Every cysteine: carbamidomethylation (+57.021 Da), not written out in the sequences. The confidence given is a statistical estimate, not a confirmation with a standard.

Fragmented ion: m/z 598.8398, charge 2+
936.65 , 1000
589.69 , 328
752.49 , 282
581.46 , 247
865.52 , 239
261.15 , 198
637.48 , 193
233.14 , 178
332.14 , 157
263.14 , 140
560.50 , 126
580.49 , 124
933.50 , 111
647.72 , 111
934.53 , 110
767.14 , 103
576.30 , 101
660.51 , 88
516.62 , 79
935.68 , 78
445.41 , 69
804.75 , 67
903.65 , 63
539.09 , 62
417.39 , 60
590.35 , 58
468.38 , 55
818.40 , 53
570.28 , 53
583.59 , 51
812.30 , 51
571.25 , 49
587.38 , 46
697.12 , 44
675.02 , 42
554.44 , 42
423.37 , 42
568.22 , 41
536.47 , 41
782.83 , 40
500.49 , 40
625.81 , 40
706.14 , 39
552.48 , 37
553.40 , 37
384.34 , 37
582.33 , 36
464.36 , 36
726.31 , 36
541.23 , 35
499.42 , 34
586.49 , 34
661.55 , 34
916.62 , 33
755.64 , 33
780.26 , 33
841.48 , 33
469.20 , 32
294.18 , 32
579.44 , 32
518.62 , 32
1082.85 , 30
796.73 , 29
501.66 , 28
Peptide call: FLALDPFVFK
How sure: 99%
Elemental formula: C62H89N11O13
Mass error: +0.8 ppm
Intensity explained: 50%
Backbone bonds with an ion: 5 of 9
From protein: Putative oxidoreductase CatD (catD, P54720)
Protein's organism: Bacillus subtilis
Peaks accounted for:
mz,ion
233.14,a2
261.15,b2
294.18,y2
332.14,b3
417.39,a4
445.41,b4
560.50,b5
589.69,p-H2O(2+)
637.48,y5
752.49,y6
865.52,y7
903.65,b8
936.65,y8

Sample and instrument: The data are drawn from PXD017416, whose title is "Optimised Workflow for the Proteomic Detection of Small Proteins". The sample was prepared from Bacillus subtilis subsp. subtilis str. 168. Conditions of this sample: strain: 168 trp+; material: cells; extract: trypsin digest; method: LTQ Orbitrap Elite, CID. The proteins were cleaved with trypsin. Note that fragmentation was by CID. The fragment scans are low resolution (about ±0.5 m/z).